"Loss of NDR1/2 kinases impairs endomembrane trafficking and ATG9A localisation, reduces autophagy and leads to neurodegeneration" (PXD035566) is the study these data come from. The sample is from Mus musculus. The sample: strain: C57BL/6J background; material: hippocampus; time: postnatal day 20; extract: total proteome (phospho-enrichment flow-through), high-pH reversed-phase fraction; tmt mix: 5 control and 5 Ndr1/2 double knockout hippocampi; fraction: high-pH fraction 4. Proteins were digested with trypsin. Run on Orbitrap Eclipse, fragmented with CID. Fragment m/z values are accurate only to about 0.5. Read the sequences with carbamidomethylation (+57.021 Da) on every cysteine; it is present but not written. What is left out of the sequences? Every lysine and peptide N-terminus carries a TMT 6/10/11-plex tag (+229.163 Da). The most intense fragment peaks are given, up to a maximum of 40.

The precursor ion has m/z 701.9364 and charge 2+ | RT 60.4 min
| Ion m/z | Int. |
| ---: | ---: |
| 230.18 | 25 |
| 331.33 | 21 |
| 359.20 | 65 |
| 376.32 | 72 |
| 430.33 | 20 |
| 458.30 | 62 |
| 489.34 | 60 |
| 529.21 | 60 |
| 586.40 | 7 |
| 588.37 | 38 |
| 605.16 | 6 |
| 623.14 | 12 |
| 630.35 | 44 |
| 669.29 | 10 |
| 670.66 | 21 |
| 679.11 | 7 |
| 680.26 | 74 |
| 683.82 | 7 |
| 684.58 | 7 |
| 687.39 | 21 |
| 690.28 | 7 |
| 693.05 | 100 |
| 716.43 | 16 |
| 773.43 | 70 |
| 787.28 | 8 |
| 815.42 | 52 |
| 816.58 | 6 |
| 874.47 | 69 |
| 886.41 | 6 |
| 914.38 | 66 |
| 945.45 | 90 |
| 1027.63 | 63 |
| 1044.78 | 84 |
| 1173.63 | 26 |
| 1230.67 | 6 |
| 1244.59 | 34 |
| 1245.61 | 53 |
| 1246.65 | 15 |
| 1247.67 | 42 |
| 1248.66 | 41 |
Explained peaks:
376.32  y1 +K
489.34  y2 +L
588.37  y3 +V
716.43  y4 +Q
773.43  y5 +G
874.47  y6 +T
945.45  y7 +A
1044.78  y8 +V
359.20  b1 +E
458.30  b2 +V
529.21  b3 +A
630.35  b4 +T
687.39  b5 +G
815.42  b6 +Q
914.38  b7 +V
1027.63  b8 +L
669.29  b5-H2O
331.33  a1
430.33  a2
886.41  a7
693.05  prec-H2O 2+
816.58  b6 13C
Hits:
1. EVATGQVLK (confidence 0.99)
Chemical formula: C57[13C]8H113N13[15N]2O18
Cleavages seen: 8 of 8
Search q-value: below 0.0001
Protein: Astrotactin-1 (Astn1, Q61137)
Residues: 746-754
Taxon: Mus musculus
Precursor neutral mass: 1401.858 Da
Stretches of unproven order: none